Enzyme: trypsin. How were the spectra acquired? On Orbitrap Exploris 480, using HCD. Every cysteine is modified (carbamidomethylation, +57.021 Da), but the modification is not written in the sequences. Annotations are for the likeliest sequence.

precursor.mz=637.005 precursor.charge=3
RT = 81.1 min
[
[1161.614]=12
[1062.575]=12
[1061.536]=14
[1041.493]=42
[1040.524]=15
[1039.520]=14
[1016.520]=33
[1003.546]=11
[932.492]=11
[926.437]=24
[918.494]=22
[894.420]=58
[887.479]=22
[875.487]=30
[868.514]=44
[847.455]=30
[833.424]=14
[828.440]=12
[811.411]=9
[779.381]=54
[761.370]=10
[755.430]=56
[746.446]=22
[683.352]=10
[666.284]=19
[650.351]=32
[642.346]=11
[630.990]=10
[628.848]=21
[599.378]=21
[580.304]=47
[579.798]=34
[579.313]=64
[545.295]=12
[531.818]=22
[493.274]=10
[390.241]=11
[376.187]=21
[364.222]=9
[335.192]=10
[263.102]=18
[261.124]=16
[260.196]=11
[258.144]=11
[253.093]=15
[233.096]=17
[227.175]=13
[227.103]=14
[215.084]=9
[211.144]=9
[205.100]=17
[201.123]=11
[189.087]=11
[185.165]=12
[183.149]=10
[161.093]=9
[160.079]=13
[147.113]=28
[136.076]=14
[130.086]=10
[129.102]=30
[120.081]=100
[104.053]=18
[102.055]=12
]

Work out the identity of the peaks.
- y1 +K, 147.113
- y3 +TS, 335.192
- y5 +PF, 579.313
- y6 +A, 650.351
- y8 +DE, 894.420
- y9 +F, 1041.493
- b2 +TS, 189.087
- b5 +VKE, 545.295
- b6 +P, 642.346
- b7 +L, 755.430
- b8 +L, 868.514
- y1-H2O, 129.102
- y1-NH3, 130.086
- a2, 161.093
- internal PL-CO, 183.149
- internal PL, 211.144
- internal EP, 227.103
- internal LL, 227.175
- internal KE, 258.144
- internal FD, 263.102
- internal LFD, 376.187
- imm. E, 102.055
- imm. F, 120.081

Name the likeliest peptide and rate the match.
TSVKEPLLFDEAPFTSK - 0.99
Likely interfering peptide: LGTQEFPEILK (2+), giving y2 260.196, y5 599.378, y6 746.446, y7 875.487, y8 1003.546, y10 1161.614